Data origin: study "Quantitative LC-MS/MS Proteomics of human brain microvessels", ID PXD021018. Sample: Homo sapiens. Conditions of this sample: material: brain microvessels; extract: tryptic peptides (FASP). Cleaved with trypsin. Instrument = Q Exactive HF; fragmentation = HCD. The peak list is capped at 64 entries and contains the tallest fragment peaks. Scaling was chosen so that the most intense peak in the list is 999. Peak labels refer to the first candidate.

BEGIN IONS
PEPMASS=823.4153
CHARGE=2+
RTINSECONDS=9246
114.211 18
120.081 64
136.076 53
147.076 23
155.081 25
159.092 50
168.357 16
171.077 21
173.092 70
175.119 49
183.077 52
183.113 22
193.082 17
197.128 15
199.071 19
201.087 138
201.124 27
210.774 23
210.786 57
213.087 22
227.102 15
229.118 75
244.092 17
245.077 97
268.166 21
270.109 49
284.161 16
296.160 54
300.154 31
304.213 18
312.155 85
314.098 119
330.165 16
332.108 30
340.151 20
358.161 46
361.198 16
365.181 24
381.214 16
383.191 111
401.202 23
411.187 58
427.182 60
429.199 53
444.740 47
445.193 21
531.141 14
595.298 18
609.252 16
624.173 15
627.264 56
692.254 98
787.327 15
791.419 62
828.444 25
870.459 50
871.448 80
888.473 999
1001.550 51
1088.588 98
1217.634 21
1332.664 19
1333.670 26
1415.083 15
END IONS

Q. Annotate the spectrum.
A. y1 at 175.12, y2 at 361.20, y4 at 595.30, y6 at 791.42, y7 at 888.47, y7++ at 444.74, y8 at 1001.55, y9 at 1088.59, y10 at 1217.63, y11 at 1332.66, b2 at 201.09, b4 at 429.20, y7-H2O at 870.46, y7-NH3 at 871.45, b2-H2O at 183.08, b3-H2O at 296.16, b4-H2O at 411.19, b6-H2O at 627.26, a2 at 173.09, a4 at 401.20, internal SI-H2O at 183.11, internal PV at 197.13, internal SI at 201.12, internal LD at 229.12, internal DE at 245.08, internal PVS at 284.16, internal ALD at 300.15, internal ESI-H2O at 312.16, internal DES-H2O at 314.10, internal ESI at 330.17, internal DES at 332.11, internal LDE-H2O at 340.15, internal LDE at 358.16, internal PPVS at 381.21, internal LDES at 445.19, immonium F at 120.08, immonium W at 159.09, y11 M+1 at 1333.67

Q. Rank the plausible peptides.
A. EALDESIPPVSFWR
ID confidence: almost certain
Could also be: none

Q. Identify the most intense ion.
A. m/z 888.473 is identified as y7, representing the last 7 residues (PPVSFWR), charge 1+.

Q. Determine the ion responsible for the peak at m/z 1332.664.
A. Identity of m/z 1332.664: y11 - the last 11 residues (DESIPPVSFWR), charge 1+.

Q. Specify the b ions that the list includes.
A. b2 and b4.

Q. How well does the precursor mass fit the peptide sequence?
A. The error is +0.8 ppm, given a calculated m/z of 823.4147.